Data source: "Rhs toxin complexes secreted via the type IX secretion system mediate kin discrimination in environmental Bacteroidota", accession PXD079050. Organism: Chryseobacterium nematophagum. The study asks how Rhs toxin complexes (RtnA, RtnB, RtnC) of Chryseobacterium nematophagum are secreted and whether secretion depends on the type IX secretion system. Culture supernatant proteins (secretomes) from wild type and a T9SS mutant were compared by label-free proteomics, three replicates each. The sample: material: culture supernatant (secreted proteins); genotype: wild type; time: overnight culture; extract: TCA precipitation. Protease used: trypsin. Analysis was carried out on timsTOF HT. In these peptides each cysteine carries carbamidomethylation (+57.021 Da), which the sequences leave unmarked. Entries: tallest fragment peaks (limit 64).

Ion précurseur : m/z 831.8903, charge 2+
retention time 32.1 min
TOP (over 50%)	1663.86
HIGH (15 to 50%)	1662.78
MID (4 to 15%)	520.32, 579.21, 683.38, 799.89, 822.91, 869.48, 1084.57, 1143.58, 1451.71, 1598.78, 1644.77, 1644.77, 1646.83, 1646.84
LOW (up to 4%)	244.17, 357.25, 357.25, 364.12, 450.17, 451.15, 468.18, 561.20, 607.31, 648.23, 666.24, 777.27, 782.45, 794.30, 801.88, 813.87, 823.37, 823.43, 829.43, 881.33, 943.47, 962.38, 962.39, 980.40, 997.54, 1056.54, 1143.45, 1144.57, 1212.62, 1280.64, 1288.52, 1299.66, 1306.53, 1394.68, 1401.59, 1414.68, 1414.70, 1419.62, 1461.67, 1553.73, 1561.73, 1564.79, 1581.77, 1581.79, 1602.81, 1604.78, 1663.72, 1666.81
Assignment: TM(ox)DSQSQSVYYLPK (99%)
Formula: C72H111N17O26S
Mass error: +3.2 ppm
Explained intensity: 43%
Protein match: Thiol-activated cytolysin (D1632_04095, A0A3M7LHV7)
Species: Chryseobacterium nematophagum
Observed mass: 1661.766 Da
Identified fragments: 244.17 y2 | 357.25 y3 | 364.12 b3 | 451.15 b4 | 520.32 y4 | 561.20 b5-H2O | 579.21 b5 | 648.23 b6-H2O | 666.24 b6 | 683.38 y5 | 777.27 b7-NH3 | 782.45 y6 | 794.30 b7 | 799.89 parent-CH4SO++ | 823.37 parent-NH3++ | 869.48 y7 | 881.33 b8 | 962.39 b9-H2O | 980.40 b9 | 997.54 y8 | 1084.57 y9 | 1212.62 y10 | 1288.52 b11-H2O | 1299.66 y11 | 1306.53 b11 | 1401.59 b12-H2O | 1414.68 y12 | 1419.62 b12 | 1561.73 y13 | 1662.78 parent
Probable second peptide in the scan: VIGNHSINYLGGYTR (2+), giving 829.43 y7 | 943.47 y8 | 1056.54 y9 | 1143.58 y10 | 1280.64 y11 | 1394.68 y12 | 1451.71 y13 | 1564.79 y14